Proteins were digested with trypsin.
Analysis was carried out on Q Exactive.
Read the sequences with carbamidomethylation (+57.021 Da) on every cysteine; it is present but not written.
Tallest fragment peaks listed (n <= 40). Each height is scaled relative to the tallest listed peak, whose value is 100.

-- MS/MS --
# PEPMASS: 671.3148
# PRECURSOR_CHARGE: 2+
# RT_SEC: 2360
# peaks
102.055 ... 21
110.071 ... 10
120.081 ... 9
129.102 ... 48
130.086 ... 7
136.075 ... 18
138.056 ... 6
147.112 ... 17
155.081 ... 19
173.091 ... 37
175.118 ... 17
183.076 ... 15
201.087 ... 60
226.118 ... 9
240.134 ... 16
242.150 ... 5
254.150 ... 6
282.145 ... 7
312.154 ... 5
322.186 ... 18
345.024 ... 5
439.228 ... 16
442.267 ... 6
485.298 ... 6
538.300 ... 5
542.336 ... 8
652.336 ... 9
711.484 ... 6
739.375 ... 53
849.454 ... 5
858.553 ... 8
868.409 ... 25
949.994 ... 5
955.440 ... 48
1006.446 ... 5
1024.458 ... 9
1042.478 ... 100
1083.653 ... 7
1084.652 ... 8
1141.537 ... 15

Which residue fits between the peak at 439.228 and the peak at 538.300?
The residue matching the gap of 99.072 is valine (V), residue mass 99.068.

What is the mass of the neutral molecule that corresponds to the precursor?
Neutral mass: 1340.615 Da; formula: (m/z − 1.00728) × 2.

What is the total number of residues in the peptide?
Its length is 12 residues.

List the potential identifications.
EAVSSESNVYTR (prob. 0.99)

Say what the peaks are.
{"1042.48": "y9", "201.09": "b2", "739.38": "y6", "955.44": "y8", "173.09": "a2", "868.41": "y7", "102.06": "a1", "136.08": "immonium Y", "175.12": "y1", "439.23": "y3", "183.08": "b2-18", "1141.54": "y10", "1024.46": "y9-18", "652.34": "y5", "282.15": "b3-18", "538.30": "y4"}

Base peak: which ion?
Peak m/z 1042.478 -> y9: the last 9 residues (SSESNVYTR), charge 1+.